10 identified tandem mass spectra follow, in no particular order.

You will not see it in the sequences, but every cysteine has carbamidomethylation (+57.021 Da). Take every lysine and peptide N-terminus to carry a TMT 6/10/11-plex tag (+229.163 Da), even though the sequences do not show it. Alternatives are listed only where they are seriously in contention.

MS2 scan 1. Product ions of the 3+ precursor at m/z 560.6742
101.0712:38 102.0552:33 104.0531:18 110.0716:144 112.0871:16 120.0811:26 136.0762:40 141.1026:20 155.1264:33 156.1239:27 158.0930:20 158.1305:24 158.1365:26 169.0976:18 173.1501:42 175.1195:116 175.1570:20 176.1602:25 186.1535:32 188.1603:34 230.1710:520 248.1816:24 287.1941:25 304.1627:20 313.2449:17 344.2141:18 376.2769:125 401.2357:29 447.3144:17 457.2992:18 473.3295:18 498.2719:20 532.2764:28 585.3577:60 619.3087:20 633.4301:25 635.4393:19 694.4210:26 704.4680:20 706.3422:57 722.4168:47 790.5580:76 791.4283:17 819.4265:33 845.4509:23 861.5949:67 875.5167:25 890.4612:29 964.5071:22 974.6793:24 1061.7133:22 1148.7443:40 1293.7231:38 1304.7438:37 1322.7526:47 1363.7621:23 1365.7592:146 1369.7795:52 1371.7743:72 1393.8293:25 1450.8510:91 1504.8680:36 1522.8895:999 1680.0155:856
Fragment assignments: 376.2769 = y1 +K, 790.5580 = y3 +GK, 861.5949 = y4 +A, 974.6793 = y5 +L, 1061.7133 = y6 +S, 1148.7443 = y7 +S, 1393.8293 = y10 +GGM, 287.1941 = b1 +G, 344.2141 = b2 +G, 401.2357 = b3 +G, 532.2764 = b4 +M, 619.3087 = b5 +S, 706.3422 = b6 +S, 819.4265 = b7 +L, 890.4612 = b8 +A, 1304.7438 = b10 +GK, 791.4283 = a7, 1680.0155 = precursor, 104.0531 = imm M, 230.1710 = whole tag
Putative peptide: GGGMSSLAGKK
Probability correct: 0.90

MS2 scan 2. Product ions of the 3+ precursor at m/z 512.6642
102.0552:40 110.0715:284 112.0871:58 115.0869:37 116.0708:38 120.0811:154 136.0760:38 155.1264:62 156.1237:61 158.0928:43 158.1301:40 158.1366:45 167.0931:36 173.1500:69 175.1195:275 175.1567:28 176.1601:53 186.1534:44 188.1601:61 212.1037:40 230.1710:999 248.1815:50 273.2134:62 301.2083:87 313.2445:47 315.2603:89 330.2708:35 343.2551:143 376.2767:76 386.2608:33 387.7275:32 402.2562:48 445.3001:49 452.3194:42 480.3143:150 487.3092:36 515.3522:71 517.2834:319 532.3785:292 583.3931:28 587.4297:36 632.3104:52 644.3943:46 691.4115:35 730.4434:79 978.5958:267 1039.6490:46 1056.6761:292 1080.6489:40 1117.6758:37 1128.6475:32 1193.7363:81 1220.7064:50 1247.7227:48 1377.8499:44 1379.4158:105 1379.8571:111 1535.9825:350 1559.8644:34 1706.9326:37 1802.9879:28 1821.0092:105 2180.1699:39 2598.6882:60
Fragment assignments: 175.1195 = y1 +R, 532.3785 = y2 +K, 1056.6761 = y7, 1193.7363 = y8 +H, 343.2551 = b1 +I, 480.3143 = b2 +H, 691.4115 = b4 +PN, 158.0928 = y1-NH3, 515.3522 = y2-NH3, 1039.6490 = y7-NH3, 387.7275 = b5-H2O 2+, 315.2603 = a1, 452.3194 = a2, 1535.9825 = precursor, 110.0715 = imm H, 112.0871 = imm R-NH3, 230.1710 = whole tag
Putative peptide: IHPNTLVKR
Probability correct: 0.99

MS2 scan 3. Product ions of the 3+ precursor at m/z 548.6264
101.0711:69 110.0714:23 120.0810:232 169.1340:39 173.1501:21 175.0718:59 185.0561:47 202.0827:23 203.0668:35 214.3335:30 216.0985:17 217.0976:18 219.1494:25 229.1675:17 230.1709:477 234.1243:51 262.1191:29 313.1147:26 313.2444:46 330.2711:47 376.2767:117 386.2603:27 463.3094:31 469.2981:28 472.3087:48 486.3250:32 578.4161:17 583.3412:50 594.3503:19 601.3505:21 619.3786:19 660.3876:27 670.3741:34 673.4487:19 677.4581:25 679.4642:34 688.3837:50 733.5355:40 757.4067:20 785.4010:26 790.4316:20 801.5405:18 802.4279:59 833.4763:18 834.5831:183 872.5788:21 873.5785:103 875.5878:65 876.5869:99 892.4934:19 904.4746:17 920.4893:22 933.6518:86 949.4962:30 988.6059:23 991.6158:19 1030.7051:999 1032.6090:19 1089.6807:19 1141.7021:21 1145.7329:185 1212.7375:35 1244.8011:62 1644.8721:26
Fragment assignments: 376.2767 = y1 +K, 463.3094 = y2 +S, 594.3503 = y3 +M, 790.4316 = b4, 101.0711 = imm Q, 120.0810 = imm F, 230.1709 = whole tag
Putative peptide: RFEQEMMSK
Probability correct: 0.90

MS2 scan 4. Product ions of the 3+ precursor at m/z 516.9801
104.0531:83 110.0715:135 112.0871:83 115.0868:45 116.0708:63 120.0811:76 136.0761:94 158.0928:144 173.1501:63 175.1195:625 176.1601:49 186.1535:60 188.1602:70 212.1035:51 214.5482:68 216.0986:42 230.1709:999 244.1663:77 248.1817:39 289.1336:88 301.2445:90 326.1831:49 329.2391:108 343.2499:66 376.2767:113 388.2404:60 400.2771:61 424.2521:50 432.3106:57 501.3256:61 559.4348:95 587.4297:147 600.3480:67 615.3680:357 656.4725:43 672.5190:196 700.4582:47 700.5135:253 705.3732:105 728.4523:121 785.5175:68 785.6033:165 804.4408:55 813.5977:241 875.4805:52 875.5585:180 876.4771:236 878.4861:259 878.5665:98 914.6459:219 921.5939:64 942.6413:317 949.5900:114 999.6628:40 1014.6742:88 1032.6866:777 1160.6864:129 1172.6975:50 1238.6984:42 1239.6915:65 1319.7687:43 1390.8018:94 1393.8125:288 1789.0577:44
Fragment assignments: 175.1195 = y1 +R, 600.3480 = y5, 1172.6975 = y8 +SQK, 949.5900 = b4, 1160.6864 = b6 +PN, 158.0928 = y1-NH3, 921.5939 = a4, 112.0871 = imm R-NH3, 120.0811 = imm F, 230.1709 = whole tag
Putative peptide: FSQKPNLTR
Probability correct: 0.90

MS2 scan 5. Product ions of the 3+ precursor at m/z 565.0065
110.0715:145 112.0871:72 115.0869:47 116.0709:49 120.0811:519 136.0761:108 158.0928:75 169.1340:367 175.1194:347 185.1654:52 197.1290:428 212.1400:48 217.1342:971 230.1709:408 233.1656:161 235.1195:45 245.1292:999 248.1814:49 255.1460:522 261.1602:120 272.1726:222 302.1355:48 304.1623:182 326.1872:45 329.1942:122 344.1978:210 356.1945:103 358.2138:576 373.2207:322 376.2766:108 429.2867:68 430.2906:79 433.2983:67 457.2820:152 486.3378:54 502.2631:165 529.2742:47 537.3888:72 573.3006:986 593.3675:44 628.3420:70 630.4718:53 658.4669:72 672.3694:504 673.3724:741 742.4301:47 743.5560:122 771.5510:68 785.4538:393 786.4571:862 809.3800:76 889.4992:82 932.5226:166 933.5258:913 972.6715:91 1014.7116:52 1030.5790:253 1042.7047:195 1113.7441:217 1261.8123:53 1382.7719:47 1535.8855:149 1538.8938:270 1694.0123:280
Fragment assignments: 175.1194 = y1 +R, 304.1623 = y2 +E, 809.3800 = y7, 658.4669 = b2 +AK, 771.5510 = b3 +I, 486.3378 = b5 2+ +IS, 1042.7047 = b6 +A, 1113.7441 = b7 +A, 158.0928 = y1-NH3, 630.4718 = a2, 743.5560 = a3, 1014.7116 = a6, 112.0871 = imm R-NH3, 120.0811 = imm F, 230.1709 = whole tag
Putative peptide: AKIISAAFEER
Probability correct: 0.90

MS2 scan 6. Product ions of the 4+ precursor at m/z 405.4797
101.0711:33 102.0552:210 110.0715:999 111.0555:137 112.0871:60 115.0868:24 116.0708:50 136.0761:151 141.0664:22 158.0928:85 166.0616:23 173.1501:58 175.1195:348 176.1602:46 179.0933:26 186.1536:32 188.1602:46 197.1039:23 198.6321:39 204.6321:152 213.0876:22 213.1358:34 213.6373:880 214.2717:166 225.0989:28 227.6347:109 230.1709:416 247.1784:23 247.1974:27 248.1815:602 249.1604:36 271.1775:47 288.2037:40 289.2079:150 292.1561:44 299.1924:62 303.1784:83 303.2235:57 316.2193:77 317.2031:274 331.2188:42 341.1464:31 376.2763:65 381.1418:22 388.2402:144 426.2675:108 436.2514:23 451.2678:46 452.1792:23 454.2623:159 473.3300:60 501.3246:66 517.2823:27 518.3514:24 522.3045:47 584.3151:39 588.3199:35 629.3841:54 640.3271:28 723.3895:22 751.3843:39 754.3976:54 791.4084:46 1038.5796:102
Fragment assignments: 175.1195 = y1 +R, 303.1784 = y3 +AG, 754.3976 = y7, 331.2188 = b1 +T, 388.2402 = b2 +G, 501.3246 = b3 +L, 629.3841 = b4 +Q, 158.0928 = y1-NH3, 303.2235 = a1, 473.3300 = a3, 101.0711 = imm Q, 110.0715 = imm H, 112.0871 = imm R-NH3, 230.1709 = whole tag
Putative peptide: TGLQVHSNLHAGR
Probability correct: 0.99

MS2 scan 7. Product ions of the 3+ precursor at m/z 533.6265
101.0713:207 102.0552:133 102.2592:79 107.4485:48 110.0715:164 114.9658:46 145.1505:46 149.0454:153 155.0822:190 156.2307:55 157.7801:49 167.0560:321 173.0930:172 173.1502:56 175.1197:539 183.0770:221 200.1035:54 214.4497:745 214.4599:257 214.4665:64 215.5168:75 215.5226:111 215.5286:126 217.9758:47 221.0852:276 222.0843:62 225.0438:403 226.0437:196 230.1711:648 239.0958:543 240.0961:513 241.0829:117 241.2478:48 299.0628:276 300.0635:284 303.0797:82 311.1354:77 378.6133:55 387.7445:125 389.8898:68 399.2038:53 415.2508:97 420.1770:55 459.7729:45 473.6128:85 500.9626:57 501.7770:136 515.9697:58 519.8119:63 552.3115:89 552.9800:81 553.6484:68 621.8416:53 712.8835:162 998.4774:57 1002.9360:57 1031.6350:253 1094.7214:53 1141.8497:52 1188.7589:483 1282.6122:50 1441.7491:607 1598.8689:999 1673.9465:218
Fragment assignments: 175.1197 = y1 +R, 415.2508 = b2 +GQ, 552.3115 = b3 +H, 519.8119 = b5 2+ +EK, 712.8835 = b9 2+, 1598.8689 = precursor, 101.0713 = imm Q, 102.0552 = imm E, 110.0715 = imm H, 230.1711 = whole tag
Putative peptide: GQHEKEAADR
Probability correct: 0.90

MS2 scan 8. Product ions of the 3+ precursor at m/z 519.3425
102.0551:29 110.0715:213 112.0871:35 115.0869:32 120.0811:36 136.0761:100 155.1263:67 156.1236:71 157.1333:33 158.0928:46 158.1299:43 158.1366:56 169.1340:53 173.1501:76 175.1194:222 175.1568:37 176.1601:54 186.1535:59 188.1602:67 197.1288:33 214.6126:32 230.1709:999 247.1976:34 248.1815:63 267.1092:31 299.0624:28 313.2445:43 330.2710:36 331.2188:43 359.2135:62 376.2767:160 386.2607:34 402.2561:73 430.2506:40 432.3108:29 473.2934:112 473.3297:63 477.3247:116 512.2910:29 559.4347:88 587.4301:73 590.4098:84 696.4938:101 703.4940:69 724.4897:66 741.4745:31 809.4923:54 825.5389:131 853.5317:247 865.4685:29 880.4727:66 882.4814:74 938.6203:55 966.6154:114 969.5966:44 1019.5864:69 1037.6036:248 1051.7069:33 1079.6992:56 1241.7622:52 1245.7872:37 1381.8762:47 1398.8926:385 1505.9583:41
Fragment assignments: 376.2767 = y1 +K, 477.3247 = y2 +T, 590.4098 = y3 +L, 703.4940 = y4 +L, 969.5966 = y6 +HE, 587.4301 = b1 +K, 724.4897 = b2 +H, 853.5317 = b3 +E, 966.6154 = b4 +L, 1079.6992 = b5 +L, 559.4347 = a1, 696.4938 = a2, 825.5389 = a3, 938.6203 = a4, 1051.7069 = a5, 102.0551 = imm E, 110.0715 = imm H, 230.1709 = whole tag
Putative peptide: KHELLTK
Probability correct: 0.99

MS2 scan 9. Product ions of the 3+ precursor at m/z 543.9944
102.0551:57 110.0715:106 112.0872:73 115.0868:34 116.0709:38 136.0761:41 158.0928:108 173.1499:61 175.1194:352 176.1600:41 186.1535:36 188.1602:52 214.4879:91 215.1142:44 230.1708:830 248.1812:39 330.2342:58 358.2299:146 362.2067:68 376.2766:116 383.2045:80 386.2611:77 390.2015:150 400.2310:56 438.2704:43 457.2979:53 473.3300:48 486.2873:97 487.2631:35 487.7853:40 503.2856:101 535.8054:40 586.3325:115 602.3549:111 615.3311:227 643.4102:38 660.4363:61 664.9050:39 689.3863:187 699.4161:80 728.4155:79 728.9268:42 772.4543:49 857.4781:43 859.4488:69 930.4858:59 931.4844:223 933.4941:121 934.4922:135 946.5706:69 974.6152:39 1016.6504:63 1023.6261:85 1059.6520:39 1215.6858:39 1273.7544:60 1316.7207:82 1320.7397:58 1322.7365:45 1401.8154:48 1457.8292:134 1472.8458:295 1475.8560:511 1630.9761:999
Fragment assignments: 175.1194 = y1 +R, 660.4363 = y3 +KQ, 358.2299 = b1 +Q, 486.2873 = b2 +Q, 615.3311 = b3 +E, 728.4155 = b4 +L, 158.0928 = y1-NH3, 643.4102 = y3-NH3, 772.4543 = y4-NH3, 330.2342 = a1, 102.0551 = imm E, 112.0872 = imm R-NH3, 230.1708 = whole tag
Putative peptide: QQELIEKQR
Probability correct: 0.99

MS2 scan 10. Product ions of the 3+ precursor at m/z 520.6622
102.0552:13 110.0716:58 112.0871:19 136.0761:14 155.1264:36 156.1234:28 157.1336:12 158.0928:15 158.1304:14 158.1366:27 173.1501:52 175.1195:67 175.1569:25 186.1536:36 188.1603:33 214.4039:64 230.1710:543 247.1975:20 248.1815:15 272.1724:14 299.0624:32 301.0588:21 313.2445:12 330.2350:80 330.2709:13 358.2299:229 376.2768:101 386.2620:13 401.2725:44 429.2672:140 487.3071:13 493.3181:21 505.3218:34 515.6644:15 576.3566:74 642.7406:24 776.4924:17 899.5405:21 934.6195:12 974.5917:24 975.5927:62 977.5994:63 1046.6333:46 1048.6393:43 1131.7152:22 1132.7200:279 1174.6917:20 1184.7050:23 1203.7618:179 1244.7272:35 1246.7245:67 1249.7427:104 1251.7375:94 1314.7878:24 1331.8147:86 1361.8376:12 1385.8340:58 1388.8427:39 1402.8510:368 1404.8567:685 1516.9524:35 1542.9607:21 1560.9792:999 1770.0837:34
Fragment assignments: 376.2768 = y1 +K, 505.3218 = y2 +E, 576.3566 = y3 +A, 1131.7152 = y6 +PTK, 358.2299 = b1 +Q, 429.2672 = b2 +A, 1184.7050 = b7, 487.3071 = y2-H2O, 330.2350 = a1, 401.2725 = a2, 102.0552 = imm E, 230.1710 = whole tag
Putative peptide: QAPTKAEK
Probability correct: 0.90

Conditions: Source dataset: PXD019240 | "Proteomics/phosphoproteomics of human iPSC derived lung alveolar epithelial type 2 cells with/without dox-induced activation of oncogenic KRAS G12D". The origin of the sample is Homo sapiens. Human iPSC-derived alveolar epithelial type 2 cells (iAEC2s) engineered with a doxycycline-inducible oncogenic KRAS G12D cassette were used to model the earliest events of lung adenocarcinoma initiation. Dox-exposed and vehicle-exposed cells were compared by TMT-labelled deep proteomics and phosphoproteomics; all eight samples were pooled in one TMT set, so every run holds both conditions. Peptides were generated by digestion with trypsin. These spectra were measured on Q Exactive HF-X. Where isotope peaks gave a fragment's charge, it was converted to its singly charged m/z.